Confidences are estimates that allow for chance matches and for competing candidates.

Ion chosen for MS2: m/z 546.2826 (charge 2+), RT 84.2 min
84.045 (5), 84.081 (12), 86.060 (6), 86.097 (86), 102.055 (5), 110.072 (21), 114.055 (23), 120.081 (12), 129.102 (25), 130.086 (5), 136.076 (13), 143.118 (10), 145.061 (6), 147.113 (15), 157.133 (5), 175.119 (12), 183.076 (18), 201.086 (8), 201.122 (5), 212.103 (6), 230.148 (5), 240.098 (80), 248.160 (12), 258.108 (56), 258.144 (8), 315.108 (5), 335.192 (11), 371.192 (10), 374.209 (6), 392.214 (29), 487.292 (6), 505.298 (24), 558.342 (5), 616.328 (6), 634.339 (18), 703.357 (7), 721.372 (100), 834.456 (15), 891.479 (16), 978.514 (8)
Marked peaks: y(1) +K = 147.113; y(2) +T = 248.160; y(3) +S = 335.192; y(4) +G = 392.214; y(5) +I = 505.298; y(6) +E = 634.339; y(7) +S = 721.372; y(8) +L = 834.456; y(9) +G = 891.479; y(10) +S = 978.514; b(1) +(+42.01)-A = 114.055; b(2) +S = 201.086; b(3) +G = 258.108; b(4) +L = 371.192; y(1)-H2O = 129.102; y(1)-NH3 = 130.086; y(2)-H2O = 230.148; y(5)-H2O = 487.292; y(6)-H2O = 616.328; y(7)-H2O = 703.357; b(2)-H2O = 183.076; b(3)-H2O = 240.098; a(1) = 86.060; int(SG) = 145.061; int(LS) = 201.122; int(SGL) = 258.144; Imm-E-H2O = 84.045; Imm-K-NH3 = 84.081; Imm-L/I = 86.097; Imm-E = 102.055
Proposed peptide: (+42.01)-ASGLSEIGSTK (0.99)
Mods: acetylation on the N-terminus
Molecular formula: C45H78N12O19
Cleavages seen: 10 of 10
From protein: S-formylglutathione hydrolase (SFGH, Q8LAS8)
Position in protein: 2-12
Organism: Arabidopsis thaliana

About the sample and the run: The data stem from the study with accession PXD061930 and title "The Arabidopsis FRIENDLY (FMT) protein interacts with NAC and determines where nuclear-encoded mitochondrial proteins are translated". Sample: Arabidopsis thaliana. The sample: material: seedlings; time: 8 days growth, 6 h biotin labelling; medium: liquid medium; extract: streptavidin-purified biotinylated proteins, on-bead trypsin digest. Proteolysis: trypsin. The instrument used was Q Exactive Plus.